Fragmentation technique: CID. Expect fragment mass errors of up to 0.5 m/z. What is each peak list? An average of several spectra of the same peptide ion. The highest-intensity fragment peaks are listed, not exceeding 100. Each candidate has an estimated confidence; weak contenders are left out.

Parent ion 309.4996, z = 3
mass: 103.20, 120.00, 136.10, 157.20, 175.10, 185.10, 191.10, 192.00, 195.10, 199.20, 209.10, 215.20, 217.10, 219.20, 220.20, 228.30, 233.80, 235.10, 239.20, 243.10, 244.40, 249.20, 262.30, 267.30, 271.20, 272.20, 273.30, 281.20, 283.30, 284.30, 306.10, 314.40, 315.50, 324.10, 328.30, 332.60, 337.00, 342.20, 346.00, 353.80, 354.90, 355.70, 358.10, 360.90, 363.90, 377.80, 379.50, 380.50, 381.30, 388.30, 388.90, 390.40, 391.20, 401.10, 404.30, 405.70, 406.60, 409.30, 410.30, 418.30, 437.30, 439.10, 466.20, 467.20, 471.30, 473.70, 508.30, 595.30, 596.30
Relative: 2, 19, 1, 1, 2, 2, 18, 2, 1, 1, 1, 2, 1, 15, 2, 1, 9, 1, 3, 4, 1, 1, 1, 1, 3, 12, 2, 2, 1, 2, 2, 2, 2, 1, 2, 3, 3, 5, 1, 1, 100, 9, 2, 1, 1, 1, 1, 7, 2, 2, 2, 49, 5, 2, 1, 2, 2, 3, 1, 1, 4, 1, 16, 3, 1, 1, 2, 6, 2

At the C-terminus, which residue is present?
Arginine [R].

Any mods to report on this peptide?
No, none to report.

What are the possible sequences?
FALEGHPR - 99%

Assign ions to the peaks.
354.90 y6²⁺
390.40 y7²⁺
191.10 a2
466.20 y4
219.20 b2
272.20 y2
233.80 y4²⁺
595.30 y5
467.20 y4 isotope
409.30 y3
328.30 b6²⁺
596.30 y5 isotope

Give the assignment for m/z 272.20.
The m/z 272.20 peak is y2, meaning the last 2 residues (PR), charge 1+.

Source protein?
Anaerobic nitric oxide reductase transcription regulator NorR (norR, P37013), residues 68 to 75.

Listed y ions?
y2, y3, y4, y5, y6 and y7.

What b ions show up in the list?
b2 and b6.